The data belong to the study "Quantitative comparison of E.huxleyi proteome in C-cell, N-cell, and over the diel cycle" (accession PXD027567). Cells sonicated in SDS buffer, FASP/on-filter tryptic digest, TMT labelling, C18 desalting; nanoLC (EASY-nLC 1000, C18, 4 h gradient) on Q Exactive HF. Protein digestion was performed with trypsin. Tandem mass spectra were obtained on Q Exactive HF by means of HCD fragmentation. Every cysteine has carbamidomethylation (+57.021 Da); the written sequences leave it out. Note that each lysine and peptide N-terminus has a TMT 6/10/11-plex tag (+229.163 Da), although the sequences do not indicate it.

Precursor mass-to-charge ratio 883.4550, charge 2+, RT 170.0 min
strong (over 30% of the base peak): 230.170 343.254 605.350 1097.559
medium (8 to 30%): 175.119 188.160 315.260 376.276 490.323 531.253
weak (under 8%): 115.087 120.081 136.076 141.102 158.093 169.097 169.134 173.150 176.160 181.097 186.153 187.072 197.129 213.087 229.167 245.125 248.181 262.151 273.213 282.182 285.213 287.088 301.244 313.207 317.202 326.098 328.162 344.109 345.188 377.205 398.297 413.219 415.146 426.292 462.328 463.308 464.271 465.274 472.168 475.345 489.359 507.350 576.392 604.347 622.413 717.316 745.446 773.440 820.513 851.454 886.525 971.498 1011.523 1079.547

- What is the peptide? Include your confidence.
  LFDPALVGEGEM[+15.9949]SR - 99%

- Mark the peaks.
  y1+ 175.12
y2+ 262.15
b1+ 343.25
b2+ 490.32
b3+ 605.35
b5+ 773.44
b6+ 886.53
y1-NH3+ 158.09
y2-NH3+ 245.13
y3-CH4SO+ 345.19
y5-CH4SO+ 531.25
y7-CH4SO+ 717.32
y11-CH4SO+ 1097.56
a1+ 315.26
a2+ 462.33
a5+ 745.45
parent-CH4SO++ 851.45
internal-PAL 282.18
imm(F) 120.08
cleaved tag 230.17

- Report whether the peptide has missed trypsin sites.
  The peptide contains none.